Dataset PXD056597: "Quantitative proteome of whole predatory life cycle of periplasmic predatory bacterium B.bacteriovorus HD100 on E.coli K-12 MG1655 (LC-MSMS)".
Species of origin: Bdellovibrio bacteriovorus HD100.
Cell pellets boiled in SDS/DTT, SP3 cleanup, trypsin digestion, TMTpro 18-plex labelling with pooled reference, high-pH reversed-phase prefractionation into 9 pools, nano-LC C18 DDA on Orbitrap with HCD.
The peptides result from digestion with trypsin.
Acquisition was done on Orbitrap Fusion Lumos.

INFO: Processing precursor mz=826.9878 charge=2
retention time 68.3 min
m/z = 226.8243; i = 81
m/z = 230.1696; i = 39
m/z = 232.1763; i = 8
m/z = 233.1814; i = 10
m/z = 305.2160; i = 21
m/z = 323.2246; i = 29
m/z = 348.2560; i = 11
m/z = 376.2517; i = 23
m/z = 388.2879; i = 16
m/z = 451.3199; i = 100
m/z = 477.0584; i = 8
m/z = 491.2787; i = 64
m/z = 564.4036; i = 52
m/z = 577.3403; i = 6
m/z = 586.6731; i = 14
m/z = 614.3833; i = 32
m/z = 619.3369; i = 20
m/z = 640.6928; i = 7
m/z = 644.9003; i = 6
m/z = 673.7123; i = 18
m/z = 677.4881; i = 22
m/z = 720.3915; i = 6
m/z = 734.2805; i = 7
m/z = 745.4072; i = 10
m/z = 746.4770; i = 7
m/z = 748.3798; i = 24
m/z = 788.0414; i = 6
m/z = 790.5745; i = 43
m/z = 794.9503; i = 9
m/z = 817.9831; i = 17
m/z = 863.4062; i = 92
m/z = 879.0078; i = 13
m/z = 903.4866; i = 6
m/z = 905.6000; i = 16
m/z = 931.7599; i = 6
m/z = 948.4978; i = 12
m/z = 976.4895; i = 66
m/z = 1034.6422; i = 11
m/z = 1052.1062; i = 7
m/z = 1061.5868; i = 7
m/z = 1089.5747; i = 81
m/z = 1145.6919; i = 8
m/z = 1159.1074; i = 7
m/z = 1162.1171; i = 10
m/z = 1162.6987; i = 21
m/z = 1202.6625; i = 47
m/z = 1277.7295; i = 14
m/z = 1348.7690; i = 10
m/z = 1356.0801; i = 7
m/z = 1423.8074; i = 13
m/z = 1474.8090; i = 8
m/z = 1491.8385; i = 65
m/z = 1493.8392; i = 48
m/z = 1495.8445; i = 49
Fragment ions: 305.2160 is whole tag; 348.2560 is a1+; 376.2517 is b1+; 451.3199 is y1+; 491.2787 is b2+; 564.4036 is y2+; 619.3369 is b3+; 677.4881 is y3+; 748.3798 is b4+; 790.5745 is y4+; 817.9831 is precursor-H2O++; 863.4062 is b5+; 905.6000 is y5+; 948.4978 is a6+; 976.4895 is b6+; 1034.6422 is y6+; 1061.5868 is a7+; 1089.5747 is b7+; 1162.6987 is y7+; 1202.6625 is b8+; 1277.7295 is y8+
Rank 1: [TMTpro]-ADQEDLLLK[TMTpro] (99%)
Chemical formula: C61[13C]14H127N13[15N]4O23 | Backbone bonds with an ion: 8 of 8 | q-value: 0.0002 | Taxon: Bdellovibrio bacteriovorus | Order taken from the database: none